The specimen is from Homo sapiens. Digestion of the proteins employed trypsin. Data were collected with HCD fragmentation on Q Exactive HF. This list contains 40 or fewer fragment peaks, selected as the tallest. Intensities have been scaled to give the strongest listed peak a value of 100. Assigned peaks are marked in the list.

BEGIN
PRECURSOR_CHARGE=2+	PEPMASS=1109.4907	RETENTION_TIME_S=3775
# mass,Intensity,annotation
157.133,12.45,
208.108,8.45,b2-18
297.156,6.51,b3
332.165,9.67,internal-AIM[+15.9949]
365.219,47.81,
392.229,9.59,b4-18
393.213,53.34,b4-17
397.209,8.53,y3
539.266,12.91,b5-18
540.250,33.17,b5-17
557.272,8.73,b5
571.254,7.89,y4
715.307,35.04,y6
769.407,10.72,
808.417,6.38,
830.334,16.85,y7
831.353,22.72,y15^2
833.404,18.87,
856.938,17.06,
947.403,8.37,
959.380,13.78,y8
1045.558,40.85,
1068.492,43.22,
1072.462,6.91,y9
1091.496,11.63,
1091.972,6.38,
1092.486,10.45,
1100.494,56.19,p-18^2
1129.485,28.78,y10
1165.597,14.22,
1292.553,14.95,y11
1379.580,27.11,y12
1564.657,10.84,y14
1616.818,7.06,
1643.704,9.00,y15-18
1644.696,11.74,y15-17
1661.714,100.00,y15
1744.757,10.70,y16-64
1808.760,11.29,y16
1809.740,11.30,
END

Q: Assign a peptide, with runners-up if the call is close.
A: QPAIM[+15.9949]PGQSYGLEDGSC[+71.0371]SYK - very strong

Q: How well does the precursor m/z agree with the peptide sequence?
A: That is an error of -2.2 ppm, since the calculated m/z is 1109.4932.